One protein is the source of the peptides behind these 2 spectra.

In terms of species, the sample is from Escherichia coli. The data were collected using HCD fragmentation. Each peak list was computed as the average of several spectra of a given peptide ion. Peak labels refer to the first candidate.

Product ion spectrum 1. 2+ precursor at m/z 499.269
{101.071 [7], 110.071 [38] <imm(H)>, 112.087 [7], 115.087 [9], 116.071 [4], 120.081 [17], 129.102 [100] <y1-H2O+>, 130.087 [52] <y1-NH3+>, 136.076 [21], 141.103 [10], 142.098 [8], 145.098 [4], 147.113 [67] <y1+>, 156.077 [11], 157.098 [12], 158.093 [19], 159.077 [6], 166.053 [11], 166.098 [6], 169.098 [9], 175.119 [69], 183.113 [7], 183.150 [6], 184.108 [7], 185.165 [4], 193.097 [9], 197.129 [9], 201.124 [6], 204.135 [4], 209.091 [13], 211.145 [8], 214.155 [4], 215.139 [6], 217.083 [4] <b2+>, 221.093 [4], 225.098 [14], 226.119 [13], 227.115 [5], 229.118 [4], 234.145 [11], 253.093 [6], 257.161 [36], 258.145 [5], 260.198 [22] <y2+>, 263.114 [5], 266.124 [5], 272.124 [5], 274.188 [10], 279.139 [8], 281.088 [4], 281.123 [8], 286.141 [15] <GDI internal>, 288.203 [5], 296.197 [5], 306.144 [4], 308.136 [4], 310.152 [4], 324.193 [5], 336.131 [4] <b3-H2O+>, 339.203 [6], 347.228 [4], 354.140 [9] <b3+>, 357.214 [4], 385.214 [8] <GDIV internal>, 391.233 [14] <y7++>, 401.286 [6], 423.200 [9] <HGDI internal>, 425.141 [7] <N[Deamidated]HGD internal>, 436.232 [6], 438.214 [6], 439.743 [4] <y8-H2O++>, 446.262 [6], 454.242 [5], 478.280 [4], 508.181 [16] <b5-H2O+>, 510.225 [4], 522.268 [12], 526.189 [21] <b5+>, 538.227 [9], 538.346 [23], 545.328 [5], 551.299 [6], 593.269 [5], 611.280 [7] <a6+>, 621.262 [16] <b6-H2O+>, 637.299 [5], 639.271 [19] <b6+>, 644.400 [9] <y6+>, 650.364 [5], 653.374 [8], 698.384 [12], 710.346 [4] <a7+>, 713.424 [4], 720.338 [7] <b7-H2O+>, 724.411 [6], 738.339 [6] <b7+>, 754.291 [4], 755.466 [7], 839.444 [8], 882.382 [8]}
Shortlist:
#1 TN[Deamidated]HGDIVIK (near certain, 99%)

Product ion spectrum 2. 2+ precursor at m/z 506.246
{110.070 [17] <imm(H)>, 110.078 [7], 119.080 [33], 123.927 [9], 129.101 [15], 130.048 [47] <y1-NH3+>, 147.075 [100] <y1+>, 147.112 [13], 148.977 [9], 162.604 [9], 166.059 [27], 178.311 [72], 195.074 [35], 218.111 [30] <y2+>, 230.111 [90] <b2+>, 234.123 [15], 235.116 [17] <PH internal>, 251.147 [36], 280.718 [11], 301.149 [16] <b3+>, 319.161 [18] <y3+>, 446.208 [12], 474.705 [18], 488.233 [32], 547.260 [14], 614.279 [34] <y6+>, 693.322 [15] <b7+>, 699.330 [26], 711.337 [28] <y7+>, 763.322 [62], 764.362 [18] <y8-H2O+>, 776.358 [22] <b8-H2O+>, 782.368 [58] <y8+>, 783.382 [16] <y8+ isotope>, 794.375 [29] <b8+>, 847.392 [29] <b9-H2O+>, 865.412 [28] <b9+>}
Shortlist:
#1 TQAPHSATAQ (near certain, 99%)

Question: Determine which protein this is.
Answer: Peptidyl-prolyl cis-trans isomerase B (ppiB, P23869).

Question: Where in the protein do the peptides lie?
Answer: TNHGDIVIK (6-14), TQAPHSATAQ (88-97).

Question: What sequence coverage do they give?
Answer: The sequence coverage is 19 of 164 residues, equal to 12%.